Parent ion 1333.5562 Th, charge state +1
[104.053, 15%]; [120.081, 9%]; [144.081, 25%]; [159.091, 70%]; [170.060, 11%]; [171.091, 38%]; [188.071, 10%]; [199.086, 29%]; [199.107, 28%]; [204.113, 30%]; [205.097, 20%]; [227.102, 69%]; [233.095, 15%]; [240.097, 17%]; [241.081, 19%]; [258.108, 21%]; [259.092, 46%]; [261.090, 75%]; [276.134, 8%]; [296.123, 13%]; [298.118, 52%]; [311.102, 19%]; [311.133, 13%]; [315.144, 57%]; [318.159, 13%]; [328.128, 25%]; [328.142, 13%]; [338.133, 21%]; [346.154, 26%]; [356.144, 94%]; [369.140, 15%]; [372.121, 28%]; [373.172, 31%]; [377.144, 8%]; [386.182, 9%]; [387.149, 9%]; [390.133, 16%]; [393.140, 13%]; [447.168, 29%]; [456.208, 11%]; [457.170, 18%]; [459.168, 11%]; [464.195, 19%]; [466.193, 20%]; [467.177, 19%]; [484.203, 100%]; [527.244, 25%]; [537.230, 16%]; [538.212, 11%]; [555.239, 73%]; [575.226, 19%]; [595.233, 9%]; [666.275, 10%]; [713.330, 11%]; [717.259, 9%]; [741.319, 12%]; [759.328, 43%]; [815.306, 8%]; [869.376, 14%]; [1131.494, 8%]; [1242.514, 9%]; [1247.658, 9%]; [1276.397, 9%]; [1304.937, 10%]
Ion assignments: 484.203 [int QPEE], 356.144 [int PEE], 261.090 [b(2)], 555.239 [int PEEQA], 159.091 [imm. W], 759.328 [y(6)], 447.168 [b(3)], 338.133 [int PEE-H2O], 205.097 [y(1)], 575.226 [b(4)], 233.095 [a(2)], 369.140 [int EEQ-H2O], 104.053 [imm. M], 869.376 [y(7)-H2O], 741.319 [y(6)-H2O], 386.182 [y(3)-H2O], 387.149 [int EEQ], 276.134 [y(2)]
Match: MEWQPEEQAW, 0.99
Modifications: none | Formula: C60H80N14O19S | Error: +3.3 ppm | Matched intensity: 41% | Organism: Homo sapiens | Neutral mass: 1332.549 Da

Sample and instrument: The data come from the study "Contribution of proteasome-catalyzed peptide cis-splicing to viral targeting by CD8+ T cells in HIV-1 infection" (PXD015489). Species: Homo sapiens. Sample details: strain: C8166; material: T cell line cells; treatment: uninfected; extract: HLA class I-bound peptides (W6/32 immunoprecipitation). Undigested sample; no protease applied. MS used: Orbitrap Fusion Lumos.